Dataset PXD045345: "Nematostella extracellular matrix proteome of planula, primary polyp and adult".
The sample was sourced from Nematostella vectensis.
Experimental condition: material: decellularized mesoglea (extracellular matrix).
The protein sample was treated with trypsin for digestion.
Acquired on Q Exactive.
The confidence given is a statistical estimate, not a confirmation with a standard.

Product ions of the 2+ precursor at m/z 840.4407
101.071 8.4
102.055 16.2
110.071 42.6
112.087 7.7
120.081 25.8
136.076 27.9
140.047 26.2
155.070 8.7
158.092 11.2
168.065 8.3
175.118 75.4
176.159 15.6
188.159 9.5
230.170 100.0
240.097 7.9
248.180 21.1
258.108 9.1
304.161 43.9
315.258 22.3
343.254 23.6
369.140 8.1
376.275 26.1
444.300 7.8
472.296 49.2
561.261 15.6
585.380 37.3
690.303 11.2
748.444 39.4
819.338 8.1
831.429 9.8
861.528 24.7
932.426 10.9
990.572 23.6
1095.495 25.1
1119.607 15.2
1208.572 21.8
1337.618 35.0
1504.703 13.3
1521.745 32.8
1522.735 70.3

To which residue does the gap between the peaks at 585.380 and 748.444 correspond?
Between the peaks lies a gap of 163.064, matching tyrosine (Y), for which the residue mass is 163.063.

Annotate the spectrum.
101.071: imm. Q
102.055: imm. E
112.087: imm. R-NH3
136.076: imm. Y
158.092: y(1)-NH3
175.118: y(1)
230.170: cleaved tag
240.097: internal EQ-H2O
258.108: internal EQ
304.161: y(2)
315.258: a(1)
343.254: b(1)
444.300: a(2)
472.296: b(2)
561.261: y(4)
585.380: b(3)
690.303: y(5)
748.444: b(4)
819.338: y(6)
831.429: prec-H2O^2
861.528: b(5)
932.426: y(7)
990.572: b(6)
1095.495: y(8)
1119.607: b(7)
1208.572: y(9)
1337.618: y(10)

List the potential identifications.
[TMT6plex]-LELYIEEQEER, 99%